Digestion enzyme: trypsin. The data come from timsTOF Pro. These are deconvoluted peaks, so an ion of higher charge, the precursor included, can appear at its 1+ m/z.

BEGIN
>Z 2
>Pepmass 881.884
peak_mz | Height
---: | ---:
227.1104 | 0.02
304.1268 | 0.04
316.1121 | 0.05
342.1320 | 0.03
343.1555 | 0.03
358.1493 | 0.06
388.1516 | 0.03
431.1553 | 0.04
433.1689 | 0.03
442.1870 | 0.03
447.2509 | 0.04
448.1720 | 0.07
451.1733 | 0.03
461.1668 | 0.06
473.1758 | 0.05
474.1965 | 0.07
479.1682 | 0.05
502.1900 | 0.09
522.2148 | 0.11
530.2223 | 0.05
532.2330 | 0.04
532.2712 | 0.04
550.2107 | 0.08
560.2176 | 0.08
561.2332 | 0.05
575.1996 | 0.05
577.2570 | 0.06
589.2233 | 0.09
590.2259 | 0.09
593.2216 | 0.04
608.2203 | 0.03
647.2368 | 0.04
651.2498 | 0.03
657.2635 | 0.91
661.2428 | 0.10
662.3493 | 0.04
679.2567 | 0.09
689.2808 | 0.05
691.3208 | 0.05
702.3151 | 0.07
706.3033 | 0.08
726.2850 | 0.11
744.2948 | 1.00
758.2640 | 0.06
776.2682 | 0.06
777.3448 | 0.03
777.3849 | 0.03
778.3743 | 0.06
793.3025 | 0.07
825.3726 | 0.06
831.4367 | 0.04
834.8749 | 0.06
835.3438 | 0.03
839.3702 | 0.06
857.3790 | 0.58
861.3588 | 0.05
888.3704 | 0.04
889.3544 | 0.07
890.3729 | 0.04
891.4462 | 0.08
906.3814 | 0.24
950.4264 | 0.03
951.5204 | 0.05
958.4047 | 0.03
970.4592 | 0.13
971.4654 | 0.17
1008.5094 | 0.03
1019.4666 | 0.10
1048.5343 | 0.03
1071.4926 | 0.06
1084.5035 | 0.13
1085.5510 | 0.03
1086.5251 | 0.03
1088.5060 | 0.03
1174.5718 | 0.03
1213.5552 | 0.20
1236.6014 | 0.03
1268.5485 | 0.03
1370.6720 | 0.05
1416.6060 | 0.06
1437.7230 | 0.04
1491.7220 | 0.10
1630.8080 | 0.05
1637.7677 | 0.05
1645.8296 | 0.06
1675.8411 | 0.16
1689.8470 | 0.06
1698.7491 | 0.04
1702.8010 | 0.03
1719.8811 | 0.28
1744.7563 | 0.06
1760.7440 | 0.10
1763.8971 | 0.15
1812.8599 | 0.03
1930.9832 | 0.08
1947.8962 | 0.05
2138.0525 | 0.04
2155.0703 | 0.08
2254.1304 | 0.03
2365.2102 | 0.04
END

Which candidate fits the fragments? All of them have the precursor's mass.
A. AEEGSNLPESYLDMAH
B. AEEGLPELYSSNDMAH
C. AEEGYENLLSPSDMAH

Best fit: C

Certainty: confident
What each peak is:
- 744.2948: y7
- 657.2635: y6
- 857.3790: y8
- 906.3814: b8
- 1213.5552: y11
- 1084.5035: y10
- 970.4592: y9
- 522.2148: a5
- 726.2850: y7-H2O
- 1019.4666: b9
- 661.2428: b6-H2O
- 679.2567: b6
- 550.2107: b5
- 560.2176: y5
- 793.3025: b7
- 889.3544: b8-NH3
- 776.2682: b7-NH3
- 358.1493: y3
- 1416.6060: y13-NH3
- 839.3702: y8-H2O
- 316.1121: int(EEG)
- 473.1758: y4
- 888.3704: b8-H2O
- 431.1553: int(PSDM)
- 1088.5060: b10-H2O
- 227.1104: y2